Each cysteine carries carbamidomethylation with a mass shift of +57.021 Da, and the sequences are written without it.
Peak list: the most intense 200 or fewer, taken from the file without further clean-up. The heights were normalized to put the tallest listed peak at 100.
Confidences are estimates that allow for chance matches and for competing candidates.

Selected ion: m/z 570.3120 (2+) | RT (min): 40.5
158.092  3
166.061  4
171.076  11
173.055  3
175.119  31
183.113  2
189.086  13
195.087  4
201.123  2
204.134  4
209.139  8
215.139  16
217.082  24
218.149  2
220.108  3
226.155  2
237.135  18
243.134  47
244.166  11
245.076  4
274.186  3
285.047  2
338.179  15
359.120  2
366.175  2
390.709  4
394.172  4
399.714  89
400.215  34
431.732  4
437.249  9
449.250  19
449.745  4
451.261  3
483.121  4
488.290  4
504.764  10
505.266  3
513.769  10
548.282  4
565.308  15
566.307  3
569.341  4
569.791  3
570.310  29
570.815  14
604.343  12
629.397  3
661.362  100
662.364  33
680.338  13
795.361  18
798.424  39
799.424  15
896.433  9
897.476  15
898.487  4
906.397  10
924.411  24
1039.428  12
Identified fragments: [(175.119, "y1 +R"), (274.186, "y2 +V"), (604.343, "y6"), (661.362, "y7 +G"), (798.424, "y8 +H"), (399.714, "y8(2+)"), (897.476, "y9 +V"), (449.250, "y9(2+)"), (513.769, "y10(2+) +E"), (243.134, "b2 +IE"), (158.092, "y1-17"), (390.709, "y8-18(2+)"), (504.764, "y10-18(2+)"), (215.139, "a2"), (570.310, "parent(2+)"), (183.113, "internal-TV-18"), (195.087, "internal-HG"), (201.123, "internal-TV"), (209.139, "internal-VH-28"), (237.135, "internal-VH"), (366.175, "internal-EVH"), (400.215, "y8(2+) isotope"), (505.266, "y10-18(2+) isotope"), (570.815, "parent(2+) isotope"), (662.364, "y7 isotope"), (799.424, "y8 isotope"), (898.487, "y9 isotope")]
Candidate peptides:
- IEVHGGTATVR (prob. 0.99)
Mods: none
Chemical formula: C48H82N16O16
Monoisotopic mass: 1138.6095 Da
Matched intensity: 69%
Backbone bonds with an ion: 7 of 10
Protein's organism: Ruegeria pomeroyi
Apparently also in the isolation window: TDEDDQVYR (2+), giving b2 217.082, y3 437.249, y4 565.308, y5 680.338, y6 795.361, y7 924.411, y8 1039.428

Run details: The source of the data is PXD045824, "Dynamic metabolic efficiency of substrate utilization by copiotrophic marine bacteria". Species in the dataset: Alteromonas macleodii and Ruegeria pomeroyi DSS-3. Proteins were proteolysed with trypsin. These spectra were measured on Orbitrap Fusion.